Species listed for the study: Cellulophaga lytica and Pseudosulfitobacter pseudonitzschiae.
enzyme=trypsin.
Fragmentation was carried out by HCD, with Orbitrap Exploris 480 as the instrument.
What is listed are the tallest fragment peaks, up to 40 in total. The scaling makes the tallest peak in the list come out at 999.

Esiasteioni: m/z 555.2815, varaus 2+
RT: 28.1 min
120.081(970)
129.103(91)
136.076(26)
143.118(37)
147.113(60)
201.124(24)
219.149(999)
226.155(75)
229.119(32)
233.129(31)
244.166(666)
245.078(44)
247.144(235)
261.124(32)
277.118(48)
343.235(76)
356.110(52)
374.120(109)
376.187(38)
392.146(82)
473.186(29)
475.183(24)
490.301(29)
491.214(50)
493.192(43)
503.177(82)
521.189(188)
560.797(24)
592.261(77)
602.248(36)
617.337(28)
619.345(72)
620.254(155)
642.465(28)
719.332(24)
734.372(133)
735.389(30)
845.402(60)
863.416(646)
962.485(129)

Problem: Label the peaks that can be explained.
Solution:
- immonium F, 120.081
- y1-H2O, 129.103
- y1, 147.113
- int. VE-CO, 201.124
- a2, 219.149
- y2-H2O, 226.155
- int. VE, 229.119
- y2, 244.166
- int. ED, 245.078
- b2, 247.144
- int. EF, 277.118
- y3, 343.235
- int. EDE-H2O, 356.110
- int. EDE, 374.120
- b3, 376.187
- int. DEF, 392.146
- int. VEDE, 473.186
- y4, 490.301
- b4, 491.214
- int. EDEF, 521.189
- a5, 592.261
- b5-H2O, 602.248
- y5, 619.345
- b5, 620.254
- y6, 734.372
- y7-H2O, 845.402
- y7, 863.416
- y8, 962.485

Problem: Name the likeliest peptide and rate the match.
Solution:
  FVEDEFVPK, 99%

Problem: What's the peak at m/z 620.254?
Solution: The annotation at m/z 620.254 is b5, which stands for the first 5 residues (FVEDE), charge 1+.

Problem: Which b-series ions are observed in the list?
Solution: b2, b3, b4 and b5.

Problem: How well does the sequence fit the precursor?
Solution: Compared with the calculated m/z (555.2793), the error amounts to +3.9 ppm.